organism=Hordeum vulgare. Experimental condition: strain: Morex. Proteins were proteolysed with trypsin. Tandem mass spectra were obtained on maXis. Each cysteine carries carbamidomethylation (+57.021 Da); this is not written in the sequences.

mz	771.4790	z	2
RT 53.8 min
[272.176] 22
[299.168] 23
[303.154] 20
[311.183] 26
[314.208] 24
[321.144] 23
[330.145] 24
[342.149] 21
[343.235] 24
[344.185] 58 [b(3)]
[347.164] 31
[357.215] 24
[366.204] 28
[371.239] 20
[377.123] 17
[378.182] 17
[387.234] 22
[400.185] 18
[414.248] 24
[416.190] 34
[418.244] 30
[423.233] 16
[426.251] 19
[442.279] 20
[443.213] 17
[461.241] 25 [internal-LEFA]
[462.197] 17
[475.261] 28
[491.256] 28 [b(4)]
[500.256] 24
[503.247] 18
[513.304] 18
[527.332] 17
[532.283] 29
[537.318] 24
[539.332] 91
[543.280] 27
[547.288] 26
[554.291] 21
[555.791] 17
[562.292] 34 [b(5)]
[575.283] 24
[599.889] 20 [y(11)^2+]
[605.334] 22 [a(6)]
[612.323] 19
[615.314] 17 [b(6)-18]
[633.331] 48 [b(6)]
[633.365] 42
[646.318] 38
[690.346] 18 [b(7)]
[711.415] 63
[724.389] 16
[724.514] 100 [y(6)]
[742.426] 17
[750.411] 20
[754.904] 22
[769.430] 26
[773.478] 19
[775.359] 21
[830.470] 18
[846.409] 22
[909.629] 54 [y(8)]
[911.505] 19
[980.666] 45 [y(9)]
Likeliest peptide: TLEFAAGKPLLLLR - 0.90
Modified residues: none; Elemental formula: C73H124N18O18; Precursor error: +6.1 ppm; Matched intensity: 27%; Backbone bonds with an ion: 6 of 13; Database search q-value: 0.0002; Species: Hordeum vulgare; Stretches of unproven order: T1-E3, P9-R14